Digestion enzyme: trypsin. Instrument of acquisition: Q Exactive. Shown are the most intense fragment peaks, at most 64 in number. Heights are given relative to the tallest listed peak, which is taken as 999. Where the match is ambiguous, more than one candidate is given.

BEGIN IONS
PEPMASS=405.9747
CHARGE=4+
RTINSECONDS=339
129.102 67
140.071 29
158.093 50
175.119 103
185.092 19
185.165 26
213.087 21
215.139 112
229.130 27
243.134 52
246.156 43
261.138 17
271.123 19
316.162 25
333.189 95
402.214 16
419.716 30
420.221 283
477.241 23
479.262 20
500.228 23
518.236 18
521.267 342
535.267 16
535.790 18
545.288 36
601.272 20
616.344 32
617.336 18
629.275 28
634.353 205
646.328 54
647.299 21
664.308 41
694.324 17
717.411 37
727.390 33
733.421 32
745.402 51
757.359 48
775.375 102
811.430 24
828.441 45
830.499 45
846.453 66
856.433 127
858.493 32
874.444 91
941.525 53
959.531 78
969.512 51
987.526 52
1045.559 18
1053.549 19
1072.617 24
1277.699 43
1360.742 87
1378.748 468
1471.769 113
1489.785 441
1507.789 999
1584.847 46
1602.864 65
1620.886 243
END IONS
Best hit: IETMREKVLTSSAR, probability 99%
Modified residues: none
Theoretical neutral mass: 1619.8665 Da
Error: +2.0 ppm
Bonds covered: 11 of 13
Observed mass: 1619.870 Da
Peak assignments:
mz,ion
1507.79,y13
1378.75,y12
1489.79,y13-H2O
521.27,y5
420.22,y4
1620.89,parent
634.35,y6
215.14,a2
175.12,y1
333.19,y3
1360.74,y12-H2O
959.53,a8
243.13,b2
987.53,b8
969.51,b8-H2O
158.09,y1-NH3
1277.70,y11
246.16,y2
545.29,int(MREK)
733.42,y7
616.34,y6-H2O
229.13,y2-NH3
316.16,b5^2
518.24,int(ETMR)
261.14,y5^2
402.21,y4-H2O